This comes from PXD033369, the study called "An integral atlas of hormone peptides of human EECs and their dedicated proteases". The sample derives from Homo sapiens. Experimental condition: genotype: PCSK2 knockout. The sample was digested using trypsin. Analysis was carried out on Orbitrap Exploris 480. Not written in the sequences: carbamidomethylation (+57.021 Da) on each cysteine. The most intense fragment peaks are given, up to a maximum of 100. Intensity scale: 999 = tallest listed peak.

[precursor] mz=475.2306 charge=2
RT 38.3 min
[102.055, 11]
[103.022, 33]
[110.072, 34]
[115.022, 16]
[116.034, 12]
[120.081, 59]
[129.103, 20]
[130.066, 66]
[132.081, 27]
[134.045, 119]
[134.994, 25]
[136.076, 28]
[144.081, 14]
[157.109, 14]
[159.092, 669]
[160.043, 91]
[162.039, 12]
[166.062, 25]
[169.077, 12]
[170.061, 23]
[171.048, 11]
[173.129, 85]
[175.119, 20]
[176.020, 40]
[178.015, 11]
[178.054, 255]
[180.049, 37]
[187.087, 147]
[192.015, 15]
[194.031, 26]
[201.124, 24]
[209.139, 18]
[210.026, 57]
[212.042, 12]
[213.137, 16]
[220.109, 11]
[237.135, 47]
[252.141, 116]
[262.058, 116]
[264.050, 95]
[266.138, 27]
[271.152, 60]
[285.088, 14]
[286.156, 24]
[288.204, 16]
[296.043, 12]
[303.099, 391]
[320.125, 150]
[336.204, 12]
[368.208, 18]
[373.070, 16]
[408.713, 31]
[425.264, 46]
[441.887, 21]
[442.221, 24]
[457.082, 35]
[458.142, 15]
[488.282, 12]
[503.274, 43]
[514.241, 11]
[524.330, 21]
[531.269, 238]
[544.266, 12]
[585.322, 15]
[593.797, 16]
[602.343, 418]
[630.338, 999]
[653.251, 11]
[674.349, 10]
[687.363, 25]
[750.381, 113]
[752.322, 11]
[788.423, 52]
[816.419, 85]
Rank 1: RNPYVWD
Conf.: 95%
PTMs: none | Calculated mass: 948.4454 Da | Share of listed intensity explained: 55% | Precursor neutral mass: 948.447 Da | Termini: one end was not made by the enzyme | Order taken from the database: R1-N2
Peak identities: 116.034 is y1-H2O+, 134.045 is y1+, 136.076 is immonium Y, 159.092 is immonium W, 266.138 is b4++, 271.152 is b2+, 286.156 is int VW, 320.125 is y2+, 368.208 is b3+, 408.713 is b6++, 503.274 is a4+, 514.241 is b4-NH3+, 531.269 is b4+, 602.343 is a5+, 630.338 is b5+, 788.423 is a6+, 816.419 is b6+